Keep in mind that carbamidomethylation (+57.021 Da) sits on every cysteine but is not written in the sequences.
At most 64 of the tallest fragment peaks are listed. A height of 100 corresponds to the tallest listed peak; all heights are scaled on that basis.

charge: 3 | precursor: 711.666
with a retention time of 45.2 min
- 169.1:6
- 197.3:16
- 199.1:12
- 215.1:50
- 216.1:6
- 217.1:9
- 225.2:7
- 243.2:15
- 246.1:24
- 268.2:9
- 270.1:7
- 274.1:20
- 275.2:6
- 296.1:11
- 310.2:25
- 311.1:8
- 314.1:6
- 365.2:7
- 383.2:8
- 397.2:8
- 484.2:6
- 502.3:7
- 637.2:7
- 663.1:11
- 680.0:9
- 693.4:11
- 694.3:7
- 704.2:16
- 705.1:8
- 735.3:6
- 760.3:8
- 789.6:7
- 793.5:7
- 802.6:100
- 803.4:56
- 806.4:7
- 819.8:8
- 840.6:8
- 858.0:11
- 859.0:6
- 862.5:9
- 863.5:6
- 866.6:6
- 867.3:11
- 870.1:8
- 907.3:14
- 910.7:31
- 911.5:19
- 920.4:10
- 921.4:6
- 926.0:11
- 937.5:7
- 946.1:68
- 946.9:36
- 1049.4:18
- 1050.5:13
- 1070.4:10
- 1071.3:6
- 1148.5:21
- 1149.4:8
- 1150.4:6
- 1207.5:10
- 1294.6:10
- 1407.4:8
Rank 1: EIASEPVAEHYFYTADYK 0.99
Monoisotopic mass: 2131.9739 Da
Cleavages seen: 11 of 17
Source protein: Matrilin-1 (MATN1, A0A4X1SK61)
Position in protein: 421-438
Species: Sus scrofa
Observed mass: 2131.976 Da
Order not shown by the fragments: E1-I2, P6-V7, A8-E9, Y13-T14, A15-D16, Y17-K18
Assignments: 215.1 (a2), 225.2 (b2-H2O), 243.2 (b2), 296.1 (b3-H2O), 310.2 (y2), 314.1 (b3), 383.2 (b4-H2O), 502.3 (a5), 704.2 (y11²⁺), 760.3 (y6), 793.5 (y13-H2O²⁺), 802.6 (y13²⁺), 819.8 (b14²⁺), 858.0 (y14-H2O²⁺), 867.3 (y14²⁺), 907.3 (y7), 910.7 (y15²⁺), 946.1 (y16²⁺), 1070.4 (y8), 1071.3 (y8 M+1), 1207.5 (y9), 1407.4 (y11)

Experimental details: The sample analysed here came from Sus scrofa domesticus. Recorded for this sample: material: articular cartilage explant; medium: SILAC DMEM with 10% dialyzed FBS, heavy arginine and lysine. Proteolytic enzyme: trypsin. Peptides were fragmented with HCD and the spectra were recorded on Orbitrap Fusion Lumos. Expect fragment mass errors of up to 0.5 m/z.